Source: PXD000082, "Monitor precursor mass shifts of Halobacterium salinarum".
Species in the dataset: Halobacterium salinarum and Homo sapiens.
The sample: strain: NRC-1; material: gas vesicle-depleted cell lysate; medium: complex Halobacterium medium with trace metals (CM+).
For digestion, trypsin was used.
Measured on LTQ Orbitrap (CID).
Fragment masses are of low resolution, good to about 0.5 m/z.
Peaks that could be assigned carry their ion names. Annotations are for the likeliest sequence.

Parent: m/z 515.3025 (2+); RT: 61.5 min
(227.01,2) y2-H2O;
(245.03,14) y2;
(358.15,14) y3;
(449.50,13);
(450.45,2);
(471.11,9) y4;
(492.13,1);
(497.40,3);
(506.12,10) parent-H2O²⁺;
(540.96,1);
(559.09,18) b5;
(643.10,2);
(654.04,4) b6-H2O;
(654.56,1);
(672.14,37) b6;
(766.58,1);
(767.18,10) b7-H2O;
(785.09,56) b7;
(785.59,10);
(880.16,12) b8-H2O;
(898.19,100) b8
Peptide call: LSWGDLIIL [confident]
Modifications: none
Calculated monoisotopic mass: 1028.5906 Da
Mass error: -0.2 ppm
Matched intensity: 89%
Bond coverage: 4 of 8
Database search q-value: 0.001
From protein: Catalase-peroxidase (katG, O73955)
Location: 134-142
Specificity: one end was not made by the enzyme